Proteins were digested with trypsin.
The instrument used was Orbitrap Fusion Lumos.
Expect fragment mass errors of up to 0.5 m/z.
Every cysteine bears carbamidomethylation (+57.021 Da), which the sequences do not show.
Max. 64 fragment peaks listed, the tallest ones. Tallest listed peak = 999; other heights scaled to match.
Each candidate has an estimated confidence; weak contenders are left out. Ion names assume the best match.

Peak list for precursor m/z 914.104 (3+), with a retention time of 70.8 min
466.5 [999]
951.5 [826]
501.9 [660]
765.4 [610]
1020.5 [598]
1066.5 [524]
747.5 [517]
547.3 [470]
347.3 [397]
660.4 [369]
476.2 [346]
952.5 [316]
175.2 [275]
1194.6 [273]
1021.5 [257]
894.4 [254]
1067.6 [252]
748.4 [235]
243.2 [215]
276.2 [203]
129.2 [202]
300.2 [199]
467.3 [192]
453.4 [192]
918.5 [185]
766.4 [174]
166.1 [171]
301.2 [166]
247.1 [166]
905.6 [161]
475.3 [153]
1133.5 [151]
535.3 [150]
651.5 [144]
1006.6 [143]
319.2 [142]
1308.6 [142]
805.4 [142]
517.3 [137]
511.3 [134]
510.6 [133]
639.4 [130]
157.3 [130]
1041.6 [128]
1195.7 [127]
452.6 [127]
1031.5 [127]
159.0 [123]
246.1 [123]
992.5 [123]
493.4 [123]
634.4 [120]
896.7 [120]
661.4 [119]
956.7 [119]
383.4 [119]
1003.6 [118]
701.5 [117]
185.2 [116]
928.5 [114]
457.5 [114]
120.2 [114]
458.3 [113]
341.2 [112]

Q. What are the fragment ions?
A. y1 +R at 175.2, y2 +T at 276.2, y3 +A at 347.3, y4 +E at 476.2, y5 +A at 547.3, y6 +L at 660.4, y7 +S at 747.5, y8 +F at 894.4, y9 +G at 951.5, y10 +D at 1066.5, y11 +Q at 1194.6, y12 +N at 1308.6, y17++ at 896.7, b6 at 765.4, b6++ at 383.4, b8++ +PS at 475.3, b9 +A at 1020.5, y4-H2O at 458.3, a9 at 992.5, b12-H2O++ or b5 at 651.5, b10 or b21++ at 1133.5, immonium F at 120.2, y6 M+1 at 661.4, y7 M+1 at 748.4, b6 M+1 at 766.4, y9 M+1 at 952.5, b9 M+1 at 1021.5, y10 M+1 at 1067.6, y11 M+1 at 1195.7

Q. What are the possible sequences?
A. M(ox)YRPSNPSAIEGLNQDGFSLAEATR (prob. 99%)